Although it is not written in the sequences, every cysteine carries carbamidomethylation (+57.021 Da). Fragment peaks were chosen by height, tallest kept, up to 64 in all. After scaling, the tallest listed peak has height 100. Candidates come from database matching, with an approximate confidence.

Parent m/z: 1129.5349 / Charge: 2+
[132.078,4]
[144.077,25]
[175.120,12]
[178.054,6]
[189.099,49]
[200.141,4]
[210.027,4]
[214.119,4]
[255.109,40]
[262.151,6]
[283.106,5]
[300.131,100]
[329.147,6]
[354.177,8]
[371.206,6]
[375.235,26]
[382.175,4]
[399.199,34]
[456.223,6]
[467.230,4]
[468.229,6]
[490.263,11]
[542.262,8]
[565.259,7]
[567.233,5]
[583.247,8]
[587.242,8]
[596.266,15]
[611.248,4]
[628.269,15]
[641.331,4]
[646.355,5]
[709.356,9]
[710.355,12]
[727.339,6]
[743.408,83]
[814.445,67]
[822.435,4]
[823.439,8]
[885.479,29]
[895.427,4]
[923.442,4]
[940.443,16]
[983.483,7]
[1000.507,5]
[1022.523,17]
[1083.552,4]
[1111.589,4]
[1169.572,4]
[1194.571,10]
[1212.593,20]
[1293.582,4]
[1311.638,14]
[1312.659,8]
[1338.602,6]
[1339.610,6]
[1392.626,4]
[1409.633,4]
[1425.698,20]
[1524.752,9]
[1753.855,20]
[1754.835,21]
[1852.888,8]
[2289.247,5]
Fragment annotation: {"175.12": "y1+", "262.15": "y2+", "375.24": "y3+", "490.26": "y4+", "646.36": "y6+", "743.41": "y7+", "814.45": "y8+", "885.48": "y9+", "1000.51": "y10+", "983.48": "y10-NH3+", "1083.55": "y11-CH4SO+", "1212.59": "y12-CH4SO+", "1425.70": "y14-CH4SO+", "214.12": "internal-VGG", "329.15": "internal-DVN"}
Shortlist: {"RGQVGGDVNVEM(ox)DAAPGVDLSR": "90%"}
Error: -9.1 ppm
Explained intensity: 34%
Cleavages seen: 9 of 21
Protein: Keratin, type I cytoskeletal 14 (KRT14, P02533)
Protein positions: 261-282
Taxon: Homo sapiens
Peptide ends: one end was not made by the enzyme
Residues the ladder does not order: R1-M12, G17-V18

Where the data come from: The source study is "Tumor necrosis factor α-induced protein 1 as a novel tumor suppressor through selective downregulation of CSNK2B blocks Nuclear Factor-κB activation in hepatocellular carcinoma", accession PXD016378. The sample is from Homo sapiens. Conditions of this sample: strain: MHCC97H; material: cells; genotype: overexpression of Myc-tagged TNFAIP1; treatment: anti-Myc co-immunoprecipitation; extract: anti-Myc pull-down, in-gel tryptic digest. Enzymatic digestion was performed using trypsin. Fragmentation was carried out by HCD, with Q Exactive HF-X as the instrument.